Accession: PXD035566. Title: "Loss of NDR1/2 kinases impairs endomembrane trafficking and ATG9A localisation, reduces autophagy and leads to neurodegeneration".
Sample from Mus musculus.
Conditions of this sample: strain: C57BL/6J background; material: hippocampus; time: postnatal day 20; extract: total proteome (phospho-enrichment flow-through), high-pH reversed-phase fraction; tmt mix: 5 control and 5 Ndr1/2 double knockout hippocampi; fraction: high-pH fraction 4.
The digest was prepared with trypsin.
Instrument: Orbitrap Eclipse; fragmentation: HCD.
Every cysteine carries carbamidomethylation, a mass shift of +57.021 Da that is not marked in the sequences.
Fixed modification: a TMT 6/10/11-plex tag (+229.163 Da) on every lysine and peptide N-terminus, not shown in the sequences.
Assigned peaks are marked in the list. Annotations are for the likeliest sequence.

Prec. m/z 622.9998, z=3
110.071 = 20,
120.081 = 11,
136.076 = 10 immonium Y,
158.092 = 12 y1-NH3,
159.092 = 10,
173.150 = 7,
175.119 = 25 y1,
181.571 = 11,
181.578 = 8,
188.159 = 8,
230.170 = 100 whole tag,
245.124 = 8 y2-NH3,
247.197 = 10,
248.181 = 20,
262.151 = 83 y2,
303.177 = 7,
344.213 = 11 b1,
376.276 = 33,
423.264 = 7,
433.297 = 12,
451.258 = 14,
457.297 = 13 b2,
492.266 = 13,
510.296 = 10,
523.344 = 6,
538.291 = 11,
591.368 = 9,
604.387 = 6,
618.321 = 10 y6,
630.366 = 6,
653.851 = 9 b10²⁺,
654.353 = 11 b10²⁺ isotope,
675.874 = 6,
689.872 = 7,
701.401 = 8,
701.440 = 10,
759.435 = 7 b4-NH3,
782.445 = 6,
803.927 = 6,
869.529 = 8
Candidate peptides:
1. NLYREGSSIGAIDSR, probability 90%
PTMs: only the fixed ones; Calculated mass: 1865.9798 Da; Error: -1.2 ppm; Share of listed intensity explained: 51%; Backbone bonds with an ion: 6 of 14; From protein: Citrate synthase, mitochondrial (Cs, Q9CZU6); Protein positions: 219-233; Precursor neutral mass: 1865.978 Da; Residues the ladder does not order: Y3-I9, A11-D13